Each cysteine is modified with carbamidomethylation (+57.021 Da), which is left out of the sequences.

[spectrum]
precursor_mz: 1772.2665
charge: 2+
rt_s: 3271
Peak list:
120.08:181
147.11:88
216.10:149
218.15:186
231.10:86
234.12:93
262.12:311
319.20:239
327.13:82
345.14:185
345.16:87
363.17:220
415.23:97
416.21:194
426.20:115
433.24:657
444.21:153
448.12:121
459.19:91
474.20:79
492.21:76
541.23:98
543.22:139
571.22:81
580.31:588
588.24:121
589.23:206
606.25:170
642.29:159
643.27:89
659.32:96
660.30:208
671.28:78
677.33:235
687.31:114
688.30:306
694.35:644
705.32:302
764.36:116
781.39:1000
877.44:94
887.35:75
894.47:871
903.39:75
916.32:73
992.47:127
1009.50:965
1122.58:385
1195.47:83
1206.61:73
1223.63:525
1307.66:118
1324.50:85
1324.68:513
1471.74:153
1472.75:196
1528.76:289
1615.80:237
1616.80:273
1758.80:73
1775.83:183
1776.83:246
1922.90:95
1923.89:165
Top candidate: FDTENVTDM[+15.9949]GSM[+15.9949]FNFCSGFTTLDLSNFNTAK (confidence 90%)
Chemical formula: C152H223N37O55S3 | Explained intensity: 81% | Cleavages seen: 17 of 30 | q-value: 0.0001 | From protein: BspA family leucine-rich repeat surface protein (D2S45_07465, A0A424Z7N7) | Location: 176-206 | Observed mass: 3542.518 Da
Labelled peaks: immonium F = 120.08, y1 = 147.11, NT internal = 216.10, y2 = 218.15, TE internal = 231.10, FN-CO internal = 234.12, FN internal = 262.12, y3 = 319.20, TEN-H2O internal = 327.13, TEN internal = 345.14, FNT internal = 363.17, y4-H2O = 415.23, y4-NH3 = 416.21, y4 = 433.24, TENV internal = 444.21, y5 = 580.31, b5-H2O = 589.23, y6-NH3 = 677.33, b6-H2O = 688.30, y6 = 694.35, y7-NH3 = 764.36, y7 = 781.39, y8-NH3 = 877.44, y8 = 894.47, y9-NH3 = 992.47, y9 = 1009.50, y10 = 1122.58, y11-NH3 = 1206.61, y11 = 1223.63, y12 = 1324.68, y13 = 1471.74, y13+i = 1472.75, y14 = 1528.76, y15 = 1615.80, y15+i = 1616.80, y16-NH3 = 1758.80, y16 = 1775.83, y16+i = 1776.83, y17 = 1922.90, y17+i = 1923.89

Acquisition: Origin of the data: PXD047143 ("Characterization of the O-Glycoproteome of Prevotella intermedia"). This one is from Prevotella intermedia ATCC 25611 = DSM 20706. Prevotella intermedia was fractionated into membrane, soluble, detergent-extracted inner membrane and outer membrane vesicle samples to characterise its O-glycoproteome. Some membrane and vesicle samples were partially deglycosylated with trifluoromethanesulfonic acid. Proteins were separated by SDS-PAGE into 12 gel segments, digested and analysed by LC-MS/MS. Recorded for this sample: strain: ATCC 25611. Enzyme: trypsin. Source instrument: Orbitrap Fusion Lumos.